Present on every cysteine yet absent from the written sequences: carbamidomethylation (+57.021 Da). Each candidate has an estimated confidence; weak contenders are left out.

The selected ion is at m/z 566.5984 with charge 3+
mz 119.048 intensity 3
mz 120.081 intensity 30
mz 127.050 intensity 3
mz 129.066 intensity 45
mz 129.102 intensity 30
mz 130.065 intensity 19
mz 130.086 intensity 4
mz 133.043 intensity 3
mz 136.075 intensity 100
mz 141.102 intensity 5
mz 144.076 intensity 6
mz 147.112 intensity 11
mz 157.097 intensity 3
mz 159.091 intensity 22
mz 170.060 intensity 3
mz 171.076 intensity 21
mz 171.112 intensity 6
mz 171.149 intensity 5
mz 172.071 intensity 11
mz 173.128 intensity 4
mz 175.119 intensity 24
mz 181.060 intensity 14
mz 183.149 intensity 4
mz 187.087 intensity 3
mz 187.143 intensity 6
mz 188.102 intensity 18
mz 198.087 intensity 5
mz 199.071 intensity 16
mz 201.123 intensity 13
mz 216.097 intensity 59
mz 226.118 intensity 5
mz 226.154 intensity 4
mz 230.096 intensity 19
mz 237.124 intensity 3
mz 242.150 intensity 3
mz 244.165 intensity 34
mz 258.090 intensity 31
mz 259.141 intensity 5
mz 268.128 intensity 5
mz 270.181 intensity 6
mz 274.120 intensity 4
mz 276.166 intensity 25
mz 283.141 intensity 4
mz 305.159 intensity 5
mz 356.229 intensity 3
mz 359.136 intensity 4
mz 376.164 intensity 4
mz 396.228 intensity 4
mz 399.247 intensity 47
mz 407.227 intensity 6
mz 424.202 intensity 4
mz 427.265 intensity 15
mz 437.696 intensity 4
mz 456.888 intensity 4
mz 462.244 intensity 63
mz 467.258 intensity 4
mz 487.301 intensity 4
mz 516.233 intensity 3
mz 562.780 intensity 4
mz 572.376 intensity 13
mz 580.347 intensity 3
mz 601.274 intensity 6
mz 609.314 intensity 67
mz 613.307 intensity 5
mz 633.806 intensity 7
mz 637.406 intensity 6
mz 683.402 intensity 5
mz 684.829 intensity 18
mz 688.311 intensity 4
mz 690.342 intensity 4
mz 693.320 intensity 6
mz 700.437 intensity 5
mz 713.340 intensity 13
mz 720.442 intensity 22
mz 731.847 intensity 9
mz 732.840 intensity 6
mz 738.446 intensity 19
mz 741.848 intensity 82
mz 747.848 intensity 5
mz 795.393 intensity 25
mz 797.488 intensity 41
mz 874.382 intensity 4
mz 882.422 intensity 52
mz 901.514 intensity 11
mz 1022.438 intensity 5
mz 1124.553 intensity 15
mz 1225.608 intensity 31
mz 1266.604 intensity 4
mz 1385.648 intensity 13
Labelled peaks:
- y1 +R, 175.119
- y2 +T, 276.166
- y3 +W, 462.244
- y4 +F, 609.314
- y4²⁺, 305.159
- y5 +W, 795.393
- y6 +S, 882.422
- y7 +K[GG], 1124.553
- y7²⁺, 562.780
- y8 +T, 1225.608
- y8²⁺, 613.307
- y9 +C, 1385.648
- y9²⁺, 693.320
- y10²⁺ +P, 741.848
- b2 +TN, 216.097
- y2-NH3, 259.141
- y10-H2O²⁺, 732.840
- b2-H2O, 198.087
- b2-NH3, 199.071
- a2, 188.102
- int PC-CO, 230.096
- int PC, 258.090
- int SW, 274.120
- int PCT, 359.136
- int PCTK[GG], 601.274
- int PCTK[GG]SW, 874.382
- F immonium, 120.081
- C(cam) immonium, 133.043
- W immonium, 159.091
Proposed peptide: TNPCTK[GG]SWFWTR
Chance of being right: 99%
Molecular formula: C76H108N22O21S | Backbone bonds with an ion: 10 of 11 | Protein: Myeloid differentiation primary response protein MyD88 (Myd88, P22366) | Position in protein: 277-288 | Organism: Mus musculus | Precursor neutral mass: 1696.773 Da | Order not shown by the fragments: T1-N2

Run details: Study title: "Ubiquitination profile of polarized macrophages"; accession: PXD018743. The specimen is from Mus musculus. Conditions of this sample: material: macrophages; treatment: interleukin-4; extract: K-ε-GG ubiquitin remnant peptide enrichment. Enzymatic digestion was performed using trypsin. Instrument used: Q Exactive. Fragmentation used: HCD.